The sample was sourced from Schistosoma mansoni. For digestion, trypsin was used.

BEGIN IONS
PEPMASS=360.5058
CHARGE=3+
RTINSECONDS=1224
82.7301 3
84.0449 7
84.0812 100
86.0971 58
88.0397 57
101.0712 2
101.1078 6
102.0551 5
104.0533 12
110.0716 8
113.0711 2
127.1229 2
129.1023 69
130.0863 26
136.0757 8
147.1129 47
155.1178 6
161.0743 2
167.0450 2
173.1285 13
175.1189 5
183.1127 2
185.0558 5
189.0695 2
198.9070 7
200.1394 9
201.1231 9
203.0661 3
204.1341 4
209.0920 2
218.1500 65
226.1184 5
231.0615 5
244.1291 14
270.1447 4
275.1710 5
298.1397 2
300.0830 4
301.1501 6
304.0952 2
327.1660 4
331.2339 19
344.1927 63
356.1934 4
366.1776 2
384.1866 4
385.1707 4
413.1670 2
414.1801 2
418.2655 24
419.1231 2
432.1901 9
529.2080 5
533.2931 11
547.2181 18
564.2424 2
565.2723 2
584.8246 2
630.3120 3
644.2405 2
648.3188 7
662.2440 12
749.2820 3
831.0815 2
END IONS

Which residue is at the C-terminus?
The residue is lysine (K).

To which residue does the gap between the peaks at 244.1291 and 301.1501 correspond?
For a gap of 57.0210, the match is glycine (G), with residue mass 57.0215.

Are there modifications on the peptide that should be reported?
No modification to report.

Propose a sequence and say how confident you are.
KDGMDDSIAK, 99%

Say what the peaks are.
[(147.11, "y1"), (218.15, "y2"), (331.23, "y3"), (418.27, "y4"), (533.29, "y5"), (648.32, "y6"), (244.13, "b2"), (301.15, "b3"), (432.19, "b4"), (547.22, "b5"), (662.24, "b6"), (749.28, "b7"), (129.10, "y1-H2O"), (130.09, "y1-NH3"), (200.14, "y2-H2O"), (201.12, "y2-NH3"), (630.31, "y6-H2O"), (226.12, "b2-H2O"), (414.18, "b4-H2O"), (529.21, "b5-H2O"), (644.24, "b6-H2O"), (101.11, "a1"), (161.07, "internal GM-CO"), (185.06, "internal DS-H2O"), (189.07, "internal GM"), (203.07, "internal DS"), (231.06, "internal DD"), (304.10, "internal DGM"), (419.12, "internal DGMD"), (84.08, "immonium K-NH3"), (86.10, "immonium L/I"), (88.04, "immonium D"), (104.05, "immonium M")]